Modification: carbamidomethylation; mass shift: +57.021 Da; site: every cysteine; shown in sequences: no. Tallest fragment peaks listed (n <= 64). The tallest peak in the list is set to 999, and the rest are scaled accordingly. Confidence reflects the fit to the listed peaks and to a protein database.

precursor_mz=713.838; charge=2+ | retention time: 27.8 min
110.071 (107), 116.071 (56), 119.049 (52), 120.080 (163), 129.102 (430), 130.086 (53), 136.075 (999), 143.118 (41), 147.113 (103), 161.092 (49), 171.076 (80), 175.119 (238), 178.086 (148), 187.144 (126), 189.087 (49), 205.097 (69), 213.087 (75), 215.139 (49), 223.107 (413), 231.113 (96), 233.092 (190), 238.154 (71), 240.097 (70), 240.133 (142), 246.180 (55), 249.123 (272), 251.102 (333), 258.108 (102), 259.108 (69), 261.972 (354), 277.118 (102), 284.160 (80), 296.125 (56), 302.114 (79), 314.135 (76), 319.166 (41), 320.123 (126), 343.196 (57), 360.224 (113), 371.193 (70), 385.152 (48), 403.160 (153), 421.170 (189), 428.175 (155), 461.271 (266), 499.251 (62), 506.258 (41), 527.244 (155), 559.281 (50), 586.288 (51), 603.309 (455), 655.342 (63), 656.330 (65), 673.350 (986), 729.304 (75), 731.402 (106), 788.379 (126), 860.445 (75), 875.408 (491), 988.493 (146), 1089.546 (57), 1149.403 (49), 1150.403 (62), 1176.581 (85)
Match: YSSTISDPDTNVK 0.99
Intensity explained: 63%
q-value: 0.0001
Precursor neutral mass: 1425.661 Da
Fragment ions:
y(1)-H2O	129.102
y(1)-NH3	130.086
immonium Y	136.075
y(1)	147.113
ST-CO internal	161.092
ST-H2O internal	171.076
TI-CO internal	187.144
ST internal	189.087
DP internal	213.087
TI internal	215.139
a(2)	223.107
b(2)-H2O	233.092
y(2)	246.180
b(2)	251.102
PDT-H2O internal	296.125
PDT internal	314.135
b(3)-H2O	320.123
y(3)-NH3	343.196
y(3)	360.224
b(4)-H2O	421.170
PDTN internal	428.175
y(4)	461.271
PDTNV internal	527.244
y(6)-H2O	655.342
y(6)-NH3	656.330
y(6)	673.350
y(7)	788.379
y(8)	875.408
y(9)	988.493
y(10)	1089.546
y(11)	1176.581

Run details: Sample: Escherichia coli. Cleaved with trypsin. Recorded with HCD fragmentation (instrument: Q Exactive).